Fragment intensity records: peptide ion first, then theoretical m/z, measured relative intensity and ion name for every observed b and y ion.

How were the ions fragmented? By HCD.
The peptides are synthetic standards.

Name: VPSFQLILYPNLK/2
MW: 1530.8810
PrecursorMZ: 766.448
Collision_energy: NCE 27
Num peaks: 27
147.11 7 y1
197.13 14 b2
260.20 6 y2
284.16 9 b3
374.24 4 y3
431.23 8 b4
471.29 70 y4
551.34 1 y9++
559.29 15 b5
624.87 1 y10++
634.36 43 y5
668.39 2 y11++
672.37 17 b6
716.91 100 y12++
747.44 46 y6
785.46 16 b7
860.52 41 y7
898.54 14 b8
973.61 32 y8
1061.60 14 b9
1101.67 19 y9
1158.66 1 b10
1248.74 9 y10
1272.70 2 b11
1335.77 22 y11
1385.78 2 b12
1432.82 3 y12

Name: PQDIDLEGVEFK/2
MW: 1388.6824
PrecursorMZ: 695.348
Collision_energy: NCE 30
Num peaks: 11
147.11 100 y1
226.12 94 b2
294.18 50 y2
341.15 71 b3
454.23 24 b4
579.31 39 y5
708.36 46 y6
821.44 38 y7
936.47 58 y8
1164.58 96 y10
1292.64 31 y11

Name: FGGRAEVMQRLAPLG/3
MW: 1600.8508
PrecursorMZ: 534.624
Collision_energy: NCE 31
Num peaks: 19
189.12 2 y2
205.10 1 b2
286.18 7 y3
309.65 1 b6++
357.21 1 y4
359.19 1 b7++
557.31 1 y10++
566.79 5 b10++
618.30 2 b6
623.33 10 b11++
626.40 2 y6
658.85 100 b12++
699.39 2 y13++
707.37 2 b13++
717.37 3 b7
727.90 3 y14++
754.46 2 y7
763.92 5 b14++
885.50 1 y8

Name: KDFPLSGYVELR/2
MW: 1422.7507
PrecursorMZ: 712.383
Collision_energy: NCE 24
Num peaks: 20
175.12 5 y1
244.13 17 b2
288.20 36 y2
391.20 53 b3
417.25 2 y3
516.31 2 y4
517.29 12 y9++
590.82 41 y10++
601.33 8 b5
679.38 3 y5
688.37 7 b6
736.40 19 y6
823.43 24 y7
936.51 17 y8
1007.52 3 b9
1033.57 100 y9
1136.56 27 b10
1180.64 32 y10
1249.65 3 b11
1295.66 39 y11

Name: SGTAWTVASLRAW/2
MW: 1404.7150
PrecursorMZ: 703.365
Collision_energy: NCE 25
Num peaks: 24
145.06 1 b2
205.10 6 y1
246.11 14 b3
276.13 12 y2
317.15 20 b4
432.24 17 y3
503.22 24 b5
545.32 17 y4
565.80 4 b11++
580.81 1 y10++
601.32 4 b12++
604.27 12 b6
631.34 1 y11++
632.35 39 y5
703.39 100 y6
774.38 5 b8
802.46 48 y7
861.41 2 b9
903.50 88 y8
974.49 1 b10
1089.58 41 y9
1130.60 10 b11
1160.62 7 y10
1201.63 5 b12

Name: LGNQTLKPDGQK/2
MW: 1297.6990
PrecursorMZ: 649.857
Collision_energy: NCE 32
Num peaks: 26
147.11 21 y1
171.11 7 b2
275.17 3 y2
285.16 15 b3
332.19 40 y3
413.21 10 b4
443.75 2 y8++
447.22 6 y4
507.78 7 y9++
512.77 3 b10++
514.26 12 b5
544.27 100 y5
564.80 24 y10++
576.80 2 b11++
593.31 44 y11++
627.35 8 b6
672.37 35 y6
755.44 5 b7
785.45 27 y7
886.50 40 y8
967.52 14 b9
1014.56 6 y9
1024.54 2 b10
1128.60 2 y10
1152.60 5 b11
1185.62 3 y11

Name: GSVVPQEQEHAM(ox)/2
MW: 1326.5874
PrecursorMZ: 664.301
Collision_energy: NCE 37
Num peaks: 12
145.06 5 b2
166.05 11 y1
237.09 19 y2
244.13 80 b3
343.20 8 b4
374.15 43 y3
493.21 53 y8++
503.19 13 y4
631.25 10 y5
760.29 32 y6
888.35 14 y7
985.40 100 y8

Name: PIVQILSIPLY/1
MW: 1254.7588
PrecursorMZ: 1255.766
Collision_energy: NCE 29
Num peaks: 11
211.14 20 b2
295.17 1 y2
310.21 23 b3
392.22 9 y3
438.27 83 b4
505.30 3 y4
551.36 100 b5
664.44 58 b6
751.47 34 b7
864.56 5 b8
961.61 1 b9